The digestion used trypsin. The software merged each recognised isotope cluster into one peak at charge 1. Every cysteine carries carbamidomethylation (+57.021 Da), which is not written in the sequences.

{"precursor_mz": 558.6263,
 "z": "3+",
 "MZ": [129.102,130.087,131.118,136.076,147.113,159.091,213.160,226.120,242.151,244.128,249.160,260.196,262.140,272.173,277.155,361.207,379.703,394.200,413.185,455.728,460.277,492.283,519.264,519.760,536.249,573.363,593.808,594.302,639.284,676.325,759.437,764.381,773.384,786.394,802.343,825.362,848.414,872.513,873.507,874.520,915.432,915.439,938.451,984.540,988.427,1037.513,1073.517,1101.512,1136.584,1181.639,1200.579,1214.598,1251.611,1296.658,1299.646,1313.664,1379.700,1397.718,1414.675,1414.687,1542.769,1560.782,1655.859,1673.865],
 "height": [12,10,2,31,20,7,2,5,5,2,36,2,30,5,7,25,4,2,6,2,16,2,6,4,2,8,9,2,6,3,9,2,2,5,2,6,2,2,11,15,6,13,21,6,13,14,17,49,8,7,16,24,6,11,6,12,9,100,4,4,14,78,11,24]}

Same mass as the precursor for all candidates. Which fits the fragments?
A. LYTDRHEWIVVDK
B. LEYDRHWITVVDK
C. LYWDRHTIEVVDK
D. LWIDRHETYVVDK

Answer A: LYTDRHEWIVVDK. Ion matches (b and y): 17 for A, 8 for B, 10 for C and 8 for D.

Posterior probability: 99%
Marked peaks:
mz,ion
147.11,y1
262.14,y2
361.21,y3
460.28,y4
573.36,y5
759.44,y6
1181.64,y9
1296.66,y10
1397.72,y11
1560.78,y12
277.16,b2
786.39,b6
915.43,b7
1101.51,b8
1214.60,b9
1313.66,b10
764.38,b12^2+
129.10,y1-H2O
130.09,y1-NH3
244.13,y2-H2O
1379.70,y11-H2O
1542.77,y12-H2O
249.16,a2
1073.52,a8
1673.87,p
213.16,int IV
536.25,int YTDR
136.08,immonium Y
159.09,immonium W